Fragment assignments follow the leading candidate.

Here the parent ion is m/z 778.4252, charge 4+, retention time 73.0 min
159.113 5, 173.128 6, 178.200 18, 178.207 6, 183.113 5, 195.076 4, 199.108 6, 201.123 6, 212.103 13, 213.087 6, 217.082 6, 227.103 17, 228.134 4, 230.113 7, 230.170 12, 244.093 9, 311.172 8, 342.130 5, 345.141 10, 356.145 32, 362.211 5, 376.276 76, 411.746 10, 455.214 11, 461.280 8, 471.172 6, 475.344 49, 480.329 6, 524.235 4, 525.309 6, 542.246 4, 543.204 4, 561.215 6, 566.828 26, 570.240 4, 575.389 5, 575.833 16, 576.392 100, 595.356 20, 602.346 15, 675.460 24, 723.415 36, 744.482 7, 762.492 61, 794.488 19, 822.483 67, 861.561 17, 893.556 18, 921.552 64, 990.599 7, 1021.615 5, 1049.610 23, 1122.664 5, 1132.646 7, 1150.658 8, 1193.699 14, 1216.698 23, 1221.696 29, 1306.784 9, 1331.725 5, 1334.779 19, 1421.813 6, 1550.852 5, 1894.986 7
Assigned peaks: 376.276 y1, 475.344 y2, 576.392 y3, 675.460 y4, 762.492 y5, 861.561 y6, 990.599 y7, 1216.698 y9, 1331.725 y10, 480.329 b4, 595.356 b5, 723.415 b6, 362.211 b6²⁺, 822.483 b7, 411.746 b7²⁺, 921.552 b8, 461.280 b8²⁺, 1049.610 b9, 525.309 b9²⁺, 1150.658 b10, 575.833 b10²⁺, 1221.696 b11, 1334.779 b12, 1421.813 b13, 1550.852 b14, 1894.986 b17, 744.482 y5-H2O, 1132.646 b10-H2O, 566.828 b10-H2O²⁺, 602.346 b11-H2O²⁺, 794.488 a7, 893.556 a8, 1021.615 a9, 1122.664 a10, 1193.699 a11, 1306.784 a12, 173.128 int LS-CO, 183.113 int LS-H2O, 199.108 int PE-CO, 201.123 int LS, 212.103 int QT-H2O, 213.087 int DP, 217.082 int SE, 227.103 int PE, 228.134 int QV, 230.113 int QT, 244.093 int DQ, 342.130 int DPE, 345.141 int TQD, 356.145 int PEE, 455.214 int PEEV, 471.172 int DPEE, 542.246 int PEEVS, 230.170 tag ion
Best hit: RPLIDQVVQTALSETQDPEEVSVTVK[+229.1629] [99%]
Formula: C132[13C]4H229N34[15N]O47
Calculated mass: 3109.6710 Da
Mass error: +0.2 ppm
Bond coverage: 20 of 25
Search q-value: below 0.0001
Order not shown by the fragments: R1-I4, T15-Q16, P18-E19

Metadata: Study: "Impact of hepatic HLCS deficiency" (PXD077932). The sample material stems from Mus musculus. Protein cleavage by trypsin. Spectra were recorded on Orbitrap Fusion Lumos using HCD fragmentation.